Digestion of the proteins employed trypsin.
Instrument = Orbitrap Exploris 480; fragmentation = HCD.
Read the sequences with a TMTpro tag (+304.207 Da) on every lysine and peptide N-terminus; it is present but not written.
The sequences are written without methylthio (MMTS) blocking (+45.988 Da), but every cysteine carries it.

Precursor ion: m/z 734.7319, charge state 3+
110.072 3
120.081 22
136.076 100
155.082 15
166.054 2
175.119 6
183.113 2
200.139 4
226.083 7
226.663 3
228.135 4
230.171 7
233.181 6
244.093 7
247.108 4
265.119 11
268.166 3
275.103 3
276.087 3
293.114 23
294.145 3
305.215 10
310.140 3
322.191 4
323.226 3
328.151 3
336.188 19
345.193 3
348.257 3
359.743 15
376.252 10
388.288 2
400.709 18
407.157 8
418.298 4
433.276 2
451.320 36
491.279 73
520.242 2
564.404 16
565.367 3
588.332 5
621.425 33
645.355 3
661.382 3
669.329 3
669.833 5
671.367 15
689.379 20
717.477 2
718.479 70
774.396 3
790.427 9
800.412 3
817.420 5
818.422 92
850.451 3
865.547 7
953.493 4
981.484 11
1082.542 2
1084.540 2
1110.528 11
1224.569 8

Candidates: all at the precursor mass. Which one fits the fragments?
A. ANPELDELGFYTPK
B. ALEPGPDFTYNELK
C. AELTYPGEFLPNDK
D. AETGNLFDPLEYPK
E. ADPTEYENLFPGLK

Best fit: E

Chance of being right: 99%
Matched peaks: 451.32 (y1), 564.40 (y2), 621.43 (y3), 718.48 (y4), 359.74 (y4^2), 865.55 (y5), 433.28 (y5^2), 376.25 (b1), 491.28 (b2), 588.33 (b3), 689.38 (b4), 818.42 (b5), 981.48 (b6), 1110.53 (b7), 1224.57 (b8), 671.37 (b4-H2O), 800.41 (b5-H2O), 348.26 (a1), 661.38 (a4), 790.43 (a5), 953.49 (a6), 155.08 (int. PG), 200.14 (int. NL-CO), 226.08 (int. EN-H2O), 228.14 (int. NL), 244.09 (int. EN), 265.12 (int. EY-CO), 268.17 (int. PGL), 275.10 (int. EY-H2O), 293.11 (int. EY), 310.14 (int. PTE-H2O), 328.15 (int. PTE), 407.16 (int. YEN), 520.24 (int. YENL), 120.08 (imm. F), 136.08 (imm. Y), 305.22 (tag ion)